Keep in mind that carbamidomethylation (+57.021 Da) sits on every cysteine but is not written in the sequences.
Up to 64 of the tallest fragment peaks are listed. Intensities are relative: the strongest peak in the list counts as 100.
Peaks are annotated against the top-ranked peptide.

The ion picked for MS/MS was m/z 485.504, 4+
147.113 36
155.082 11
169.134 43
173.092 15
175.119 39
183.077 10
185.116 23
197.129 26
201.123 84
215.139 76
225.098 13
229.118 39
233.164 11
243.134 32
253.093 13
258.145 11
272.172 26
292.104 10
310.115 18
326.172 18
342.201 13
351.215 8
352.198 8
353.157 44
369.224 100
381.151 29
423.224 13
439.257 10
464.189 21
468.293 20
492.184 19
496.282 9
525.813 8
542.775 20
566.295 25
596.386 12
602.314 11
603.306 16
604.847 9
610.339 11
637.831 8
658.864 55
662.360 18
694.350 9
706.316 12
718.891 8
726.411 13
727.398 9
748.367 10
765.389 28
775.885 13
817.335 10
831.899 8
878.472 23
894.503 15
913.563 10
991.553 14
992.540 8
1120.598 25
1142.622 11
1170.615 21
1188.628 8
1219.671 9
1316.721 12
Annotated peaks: y1 (147.113), y3 (423.224), y5 (694.350), y6 (765.389), y7 (878.472), y8 (991.553), y8 2+ (496.282), y9 (1120.598), y10 (1219.671), y10 2+ (610.339), y11 (1316.721), y11 2+ (658.864), y12 2+ (727.398), y15 3+ (566.295), b2 (243.134), y2-H2O (258.145), y6-NH3 (748.367), a2 (215.139), int GDH (310.115), int PVE (326.172), int AGDH (381.151), int PVEL (439.257)
Top hit: LEAGDHPVELLARDFEK (firm)
Molecular formula: C86H135N23O28; Intensity explained: 36%; Source protein: SPARC (SPARC, P09486); Location: 206-222; Observed mass: 1937.987 Da; Stretches of unproven order: L1-E2, A3-D5, R13-D14, F15-E16
Likely interfering peptide: DLLFKDSAHGFLKVPPR (4+, m/z 485.77): y1 (175.119), b2 (229.118), y2 (272.172), b3 (342.201), y3 (369.224), y4 (468.293), y5 (596.386), y8 (913.563)

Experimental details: Sample origin: Homo sapiens. Proteolysis was carried out with trypsin. Tandem mass spectra were obtained by HCD.